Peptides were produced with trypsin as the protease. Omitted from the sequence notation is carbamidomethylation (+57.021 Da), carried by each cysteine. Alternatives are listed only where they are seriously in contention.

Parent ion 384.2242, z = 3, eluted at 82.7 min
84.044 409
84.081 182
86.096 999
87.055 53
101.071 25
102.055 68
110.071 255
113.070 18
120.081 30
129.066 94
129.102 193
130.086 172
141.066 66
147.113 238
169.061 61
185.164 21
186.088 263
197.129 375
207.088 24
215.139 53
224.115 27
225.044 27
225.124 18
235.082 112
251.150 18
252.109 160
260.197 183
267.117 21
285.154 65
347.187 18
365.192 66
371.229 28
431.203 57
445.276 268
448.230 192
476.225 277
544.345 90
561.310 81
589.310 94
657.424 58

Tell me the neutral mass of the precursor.
Take the m/z, subtract 1.00728, multiply what remains by 3, and you get 1149.651 Da.

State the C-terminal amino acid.
K, that is, lysine.

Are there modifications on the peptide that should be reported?
No, none.

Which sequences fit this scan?
ELNHLVGQIK, probability 0.99

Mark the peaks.
147.11 → y1
260.20 → y2
445.28 → y4
544.35 → y5
657.42 → y6
129.10 → y1-18
130.09 → y1-17
371.23 → y3-17
225.12 → b2-18
476.23 → b4-18
589.31 → b5-18
102.06 → a1
215.14 → a2
186.09 → internal GQ
224.12 → internal NH-28
251.15 → internal HL
252.11 → internal NH
285.15 → internal VGQ
365.19 → internal LNH
84.04 → imm. E-18
84.08 → imm. K-17
86.10 → imm. L/I
87.06 → imm. N
101.07 → imm. Q
110.07 → imm. H

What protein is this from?
Dentin sialophosphopreproprotein (F7218_01960, A0A7K1NZ44, Helicobacter pylori), residues 321 to 330 (not unique: other genes encoding it, 40).

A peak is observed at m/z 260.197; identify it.
The ion y2 gives the peak at m/z 260.197; it corresponds to the last 2 residues (IK), charge 1+.

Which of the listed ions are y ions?
y1, y2, y4, y5 and y6.

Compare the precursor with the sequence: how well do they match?
Computed m/z 384.2241, giving +0.1 ppm error.